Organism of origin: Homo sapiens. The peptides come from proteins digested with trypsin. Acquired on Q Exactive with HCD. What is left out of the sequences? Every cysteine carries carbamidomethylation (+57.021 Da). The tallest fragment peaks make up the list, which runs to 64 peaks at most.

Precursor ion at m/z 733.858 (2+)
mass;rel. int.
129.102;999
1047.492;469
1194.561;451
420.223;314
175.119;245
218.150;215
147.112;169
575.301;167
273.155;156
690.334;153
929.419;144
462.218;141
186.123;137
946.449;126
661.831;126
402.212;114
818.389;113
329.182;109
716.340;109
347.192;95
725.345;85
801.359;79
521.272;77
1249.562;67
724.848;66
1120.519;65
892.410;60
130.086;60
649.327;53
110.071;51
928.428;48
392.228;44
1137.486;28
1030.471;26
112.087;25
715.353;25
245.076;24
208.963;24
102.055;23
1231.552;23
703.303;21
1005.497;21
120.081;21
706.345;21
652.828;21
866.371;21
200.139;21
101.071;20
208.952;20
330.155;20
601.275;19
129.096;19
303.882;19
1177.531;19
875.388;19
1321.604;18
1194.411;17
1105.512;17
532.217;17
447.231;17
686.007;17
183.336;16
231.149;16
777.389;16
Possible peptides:
  SGKFTQQDIDEAK - confident
Monoisotopic mass: 1465.7049 Da; Intensity explained: 87%; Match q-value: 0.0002; From protein: Presequence protease, mitochondrial (PITRM1, Q5JRX3); Species: Homo sapiens; Measured neutral mass: 1465.701 Da; Residues whose order the peaks leave open: S1-G2
Annotation:
- immonium Q, 101.071
- immonium E, 102.055
- immonium F, 120.081
- y_1-H2O, 129.102
- y_1-NH3, 130.086
- y_1, 147.112
- int(GK), 186.123
- y_2-H2O, 200.139
- y_2, 218.150
- int(DE), 245.076
- b_3, 273.155
- y_3-H2O, 329.182
- y_3, 347.192
- a_4, 392.228
- b_4-H2O, 402.212
- b_4, 420.223
- y_4, 462.218
- b_5, 521.272
- y_5, 575.301
- b_6, 649.327
- y_11-H2O²⁺, 652.828
- y_11²⁺, 661.831
- y_6, 690.334
- parent-H2O²⁺, 724.848
- parent-NH3²⁺, 725.345
- b_7, 777.389
- y_7-NH3, 801.359
- y_7, 818.389
- b_8-NH3, 875.388
- b_8, 892.410
- y_8-H2O, 928.428
- y_8-NH3, 929.419
- y_8, 946.449
- b_9, 1005.497
- y_9-NH3, 1030.471
- y_9, 1047.492
- b_10, 1120.519
- y_10-NH3, 1177.531
- y_10, 1194.561
- b_11-H2O, 1231.552
- b_11, 1249.562